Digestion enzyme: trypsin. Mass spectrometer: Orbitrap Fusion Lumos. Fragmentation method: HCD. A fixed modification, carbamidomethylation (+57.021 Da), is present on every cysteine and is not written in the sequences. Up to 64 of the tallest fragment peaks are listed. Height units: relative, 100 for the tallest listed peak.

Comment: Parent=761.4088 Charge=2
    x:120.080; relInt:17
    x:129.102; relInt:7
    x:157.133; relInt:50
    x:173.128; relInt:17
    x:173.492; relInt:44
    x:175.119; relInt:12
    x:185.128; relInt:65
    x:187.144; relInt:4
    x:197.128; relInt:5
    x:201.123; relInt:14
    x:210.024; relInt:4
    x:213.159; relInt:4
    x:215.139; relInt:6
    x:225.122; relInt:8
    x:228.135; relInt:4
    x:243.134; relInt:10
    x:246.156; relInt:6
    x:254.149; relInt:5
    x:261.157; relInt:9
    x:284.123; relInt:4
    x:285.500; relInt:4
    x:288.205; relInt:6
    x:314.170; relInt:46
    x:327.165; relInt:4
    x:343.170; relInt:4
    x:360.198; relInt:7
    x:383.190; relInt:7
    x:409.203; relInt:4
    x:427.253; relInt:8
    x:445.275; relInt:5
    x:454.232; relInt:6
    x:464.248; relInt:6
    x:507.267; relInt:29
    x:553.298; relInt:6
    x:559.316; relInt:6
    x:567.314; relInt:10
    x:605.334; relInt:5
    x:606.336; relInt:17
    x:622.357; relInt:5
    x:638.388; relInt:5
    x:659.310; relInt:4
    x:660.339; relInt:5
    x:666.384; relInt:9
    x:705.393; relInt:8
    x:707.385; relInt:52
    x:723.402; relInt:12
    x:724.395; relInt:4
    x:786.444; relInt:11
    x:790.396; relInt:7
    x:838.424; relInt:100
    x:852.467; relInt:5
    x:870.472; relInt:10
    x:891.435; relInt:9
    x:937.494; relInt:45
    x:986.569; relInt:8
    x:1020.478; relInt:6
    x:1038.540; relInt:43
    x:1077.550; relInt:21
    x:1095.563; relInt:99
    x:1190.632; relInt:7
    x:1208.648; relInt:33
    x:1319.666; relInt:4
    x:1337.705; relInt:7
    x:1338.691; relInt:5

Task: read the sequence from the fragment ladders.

The precursor ion at m/z 761.4088 carries charge 2+, so its neutral mass is 1520.803 Da.

Stepping through the y ions from the C-terminus, beginning from water plus a proton (19.018):
y1 175.119: +156.101 = R
y2 246.156: +71.037 = A
y3 360.198: +114.042 = N
y4 507.267: +147.069 = F
y5 606.336: +99.069 = V
y6 707.385: +101.049 = T
y7 838.424: +131.039 = M
y8 937.494: +99.070 = V
y9 1038.540: +101.046 = T
y10 1095.563: +57.023 = G
y11 1208.648: +113.085 = L/I
y12 1337.705: +129.057 = E
Last y ion to whole peptide (MH+): 184.11 = a gap, perhaps A + L/I

With a proton (1.007) as the starting point, the b ladder from the N-terminus reads:
b2 185.128: +184.121 = a gap, perhaps A + L/I
b3 314.170: +129.042 = E
b4 427.253: +113.083 = L/I

Result: [184.121]ELGTVMTVFNAR, incomplete where a mass is shown. Each L may be isoleucine.

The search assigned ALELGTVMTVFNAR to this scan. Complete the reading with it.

The gap of 184.121 is AL, calculated 184.121.
Calculated mass 1520.802 Da; observed 1520.803 Da.

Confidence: confident, 99%
Labelled peaks:
120.080: immonium F
157.133: a2
173.128: internal TV-CO
175.119: y1
185.128: b2
201.123: internal TV
215.139: internal LE-CO
225.122: internal LE-H2O
243.134: internal LE
246.156: y2
314.170: b3
343.170: y3-NH3
360.198: y3
427.253: b4
507.267: y4
567.314: b6-H2O
606.336: y5
660.339: y12-H2O++
666.384: b7-H2O
707.385: y6
838.424: y7
937.494: y8
1038.540: y9
1077.550: y10-H2O
1095.563: y10
1190.632: y11-H2O
1208.648: y11
1319.666: y12-H2O
1337.705: y12